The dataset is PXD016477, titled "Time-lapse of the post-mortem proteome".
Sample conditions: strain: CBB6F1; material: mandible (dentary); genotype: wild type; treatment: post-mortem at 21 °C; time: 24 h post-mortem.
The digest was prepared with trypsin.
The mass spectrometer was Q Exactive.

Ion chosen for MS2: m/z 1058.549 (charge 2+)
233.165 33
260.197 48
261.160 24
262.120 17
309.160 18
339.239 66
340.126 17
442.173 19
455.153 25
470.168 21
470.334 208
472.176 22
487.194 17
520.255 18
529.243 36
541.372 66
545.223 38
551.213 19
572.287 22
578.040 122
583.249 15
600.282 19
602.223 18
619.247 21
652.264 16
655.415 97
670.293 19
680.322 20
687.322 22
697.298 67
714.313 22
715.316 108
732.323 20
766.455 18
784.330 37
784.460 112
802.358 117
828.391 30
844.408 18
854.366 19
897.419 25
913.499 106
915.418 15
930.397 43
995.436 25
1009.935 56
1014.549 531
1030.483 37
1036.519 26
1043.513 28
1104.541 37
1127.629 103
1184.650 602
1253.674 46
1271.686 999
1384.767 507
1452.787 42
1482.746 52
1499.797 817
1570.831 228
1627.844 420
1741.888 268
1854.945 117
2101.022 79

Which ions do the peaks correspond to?
260.197: y2 +KL
470.334: y4 +PL
541.372: y5 +A
655.415: y6 +N
784.460: y7 +E
913.499: y8 +E
1014.549: y9 +T
1127.629: y10 +I
1184.650: y11 +G
1271.686: y12 +S
1384.767: y13 +L
1499.797: y14 +D
1570.831: y15 +A
1627.844: y16 +G
1741.888: y17 +N
261.160: b2 +IF
766.455: y7-H2O
1253.674: y12-H2O
529.243: b5-NH3
600.282: b6-NH3
714.313: b7-H2O
828.391: b8-NH3
915.418: b9-NH3
233.165: a2
262.120: int(FN)
339.239: int(PLK)

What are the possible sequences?
IFNNGADLSGITEENAPLKL
Match confidence: secure